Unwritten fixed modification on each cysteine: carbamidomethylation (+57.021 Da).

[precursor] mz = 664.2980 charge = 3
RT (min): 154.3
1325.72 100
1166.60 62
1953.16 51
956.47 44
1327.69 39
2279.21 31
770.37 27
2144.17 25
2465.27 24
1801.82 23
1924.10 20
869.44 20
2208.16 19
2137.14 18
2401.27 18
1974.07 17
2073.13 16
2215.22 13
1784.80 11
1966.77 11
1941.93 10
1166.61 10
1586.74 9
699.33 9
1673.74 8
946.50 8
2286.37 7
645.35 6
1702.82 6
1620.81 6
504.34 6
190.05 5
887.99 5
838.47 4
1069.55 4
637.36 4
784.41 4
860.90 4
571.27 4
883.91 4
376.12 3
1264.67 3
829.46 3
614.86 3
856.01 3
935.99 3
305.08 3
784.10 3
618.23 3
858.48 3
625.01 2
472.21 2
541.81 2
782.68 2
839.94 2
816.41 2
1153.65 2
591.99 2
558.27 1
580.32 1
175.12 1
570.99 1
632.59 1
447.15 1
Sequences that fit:
- [Acetyl]-M[Oxidation]QSGESM[Oxidation]PLSVAQVCHR (secure)
Chemical formula: C79H131N25O29S3 | Error: +0.8 ppm | Share of listed intensity explained: 22% | Measured neutral mass: 1989.872 Da | Order not shown by the fragments: Q2-S3, G4-M7, C15-H16
Fragment ions: y1 (175.12); b1 (190.05); y3 (472.21); y4 (571.27); y5 (699.33); y6 (770.37); y7 (869.44); y8 (956.47); y9 (1069.55); y10 (1166.61); y14 (1586.74); y16-NH3 (1784.80); y16 (1801.82)

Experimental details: organism=Physcomitrium patens. Proteins were subjected to digestion with trypsin. Instrument | LTQ Orbitrap Velos.